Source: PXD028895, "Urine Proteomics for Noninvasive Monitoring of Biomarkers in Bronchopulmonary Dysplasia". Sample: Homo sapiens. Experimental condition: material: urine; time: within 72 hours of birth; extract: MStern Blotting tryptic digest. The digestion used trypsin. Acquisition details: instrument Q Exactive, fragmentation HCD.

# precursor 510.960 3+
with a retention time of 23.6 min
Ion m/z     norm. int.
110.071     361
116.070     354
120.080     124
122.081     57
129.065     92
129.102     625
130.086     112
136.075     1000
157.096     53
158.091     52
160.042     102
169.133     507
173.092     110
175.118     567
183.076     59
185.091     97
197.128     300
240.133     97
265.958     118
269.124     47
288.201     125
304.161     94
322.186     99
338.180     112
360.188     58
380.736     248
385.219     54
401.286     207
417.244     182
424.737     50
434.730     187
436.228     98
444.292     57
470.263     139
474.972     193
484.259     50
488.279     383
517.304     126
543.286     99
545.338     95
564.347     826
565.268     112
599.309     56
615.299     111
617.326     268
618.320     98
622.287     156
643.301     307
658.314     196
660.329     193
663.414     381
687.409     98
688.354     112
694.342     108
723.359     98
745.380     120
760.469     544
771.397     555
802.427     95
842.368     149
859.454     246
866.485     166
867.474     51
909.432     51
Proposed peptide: LDREEKPVYILR
Est. probability: 0.99
Next best: none in contention
Matched intensity: 48%
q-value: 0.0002
Source protein: Cadherin-6 (CDH6, P55285)
Protein positions: 116-127
Precursor neutral mass: 1529.858 Da
Stretches of unproven order: L1-R3
Fragment annotation: 136.075 imm. Y | 158.091 y1-17 | 169.133 internal PV-28 | 175.118 y1 | 197.128 internal PV | 288.201 y2 | 360.188 internal PVY | 380.736 y6(2+) | 385.219 b3 | 401.286 y3 | 434.730 b7(2+) | 484.259 b8(2+) | 543.286 internal REEK | 564.347 y4 | 643.301 b5 | 663.414 y5 | 760.469 y6 | 771.397 b6